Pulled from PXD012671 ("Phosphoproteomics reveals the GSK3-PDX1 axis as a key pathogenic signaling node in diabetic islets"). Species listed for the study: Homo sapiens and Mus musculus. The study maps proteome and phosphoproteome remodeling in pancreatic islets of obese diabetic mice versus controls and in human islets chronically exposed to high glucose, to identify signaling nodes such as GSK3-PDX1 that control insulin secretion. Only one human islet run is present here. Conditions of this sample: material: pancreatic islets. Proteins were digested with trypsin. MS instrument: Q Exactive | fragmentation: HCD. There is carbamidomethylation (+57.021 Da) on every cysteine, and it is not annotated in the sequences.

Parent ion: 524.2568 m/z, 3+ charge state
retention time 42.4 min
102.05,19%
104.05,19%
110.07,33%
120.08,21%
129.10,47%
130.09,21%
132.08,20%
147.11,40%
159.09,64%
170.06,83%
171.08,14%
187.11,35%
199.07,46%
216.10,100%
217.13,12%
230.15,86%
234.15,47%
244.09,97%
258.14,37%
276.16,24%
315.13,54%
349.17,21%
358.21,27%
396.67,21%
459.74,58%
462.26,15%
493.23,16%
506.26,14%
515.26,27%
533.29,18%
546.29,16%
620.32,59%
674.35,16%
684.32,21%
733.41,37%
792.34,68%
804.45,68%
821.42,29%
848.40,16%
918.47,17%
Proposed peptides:
  WQATVHAAESVDEK [very likely]
Elemental formula: C68H103N19O24
Precursor error: +4.0 ppm
Intensity explained: 23%
Cleavages seen: 4 of 13
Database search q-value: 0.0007
Source protein: Large ribosomal subunit protein mL65 (MRPS30, Q9NP92)
Position in protein: 66-79
Order not shown by the fragments: W1-V5, A7-D12
Matched peaks: 102.05 -> immonium E; 110.07 -> immonium H; 129.10 -> y1-H2O+; 130.09 -> y1-NH3+; 147.11 -> y1+; 159.09 -> immonium W; 258.14 -> y2-H2O+; 276.16 -> y2+; 493.23 -> y9++; 684.32 -> y13-NH3++; 848.40 -> y8+